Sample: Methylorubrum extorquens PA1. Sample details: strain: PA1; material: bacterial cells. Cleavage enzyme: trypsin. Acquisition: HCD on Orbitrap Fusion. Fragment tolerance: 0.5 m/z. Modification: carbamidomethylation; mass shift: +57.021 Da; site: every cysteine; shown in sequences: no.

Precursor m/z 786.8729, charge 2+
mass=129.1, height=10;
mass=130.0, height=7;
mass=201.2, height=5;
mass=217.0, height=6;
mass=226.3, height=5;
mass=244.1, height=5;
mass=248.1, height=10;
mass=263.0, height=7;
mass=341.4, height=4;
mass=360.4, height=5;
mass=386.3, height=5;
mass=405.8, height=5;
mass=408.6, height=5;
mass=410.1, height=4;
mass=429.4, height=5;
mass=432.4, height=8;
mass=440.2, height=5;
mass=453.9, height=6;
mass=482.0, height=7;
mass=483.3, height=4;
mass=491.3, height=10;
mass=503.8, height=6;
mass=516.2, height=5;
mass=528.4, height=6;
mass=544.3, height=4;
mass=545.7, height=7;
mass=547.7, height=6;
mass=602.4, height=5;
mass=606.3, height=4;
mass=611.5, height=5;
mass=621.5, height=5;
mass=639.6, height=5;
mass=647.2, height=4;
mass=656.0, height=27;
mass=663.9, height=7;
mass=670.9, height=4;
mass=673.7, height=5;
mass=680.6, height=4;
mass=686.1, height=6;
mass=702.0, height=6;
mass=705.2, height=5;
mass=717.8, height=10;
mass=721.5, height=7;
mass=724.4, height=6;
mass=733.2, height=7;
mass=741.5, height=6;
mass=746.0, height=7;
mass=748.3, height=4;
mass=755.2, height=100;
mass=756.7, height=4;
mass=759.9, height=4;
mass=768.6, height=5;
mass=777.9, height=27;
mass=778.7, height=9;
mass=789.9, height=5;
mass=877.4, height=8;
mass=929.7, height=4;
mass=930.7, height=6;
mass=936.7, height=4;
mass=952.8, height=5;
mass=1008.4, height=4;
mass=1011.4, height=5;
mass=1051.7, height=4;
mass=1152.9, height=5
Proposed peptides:
* M[+15.9949]DTGTVKWFNETK | 99%
Modifications: oxidation on M1
Mass error: +1.4 ppm
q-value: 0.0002
Order not shown by the fragments: M1-D2, T3-F9, N10-E11, T12-K13
Annotated peaks: 129.1 -> y1-H2O, 248.1 -> y2, 263.0 -> b2, 491.3 -> y4, 656.0 -> y11^2, 777.9 -> p-H2O^2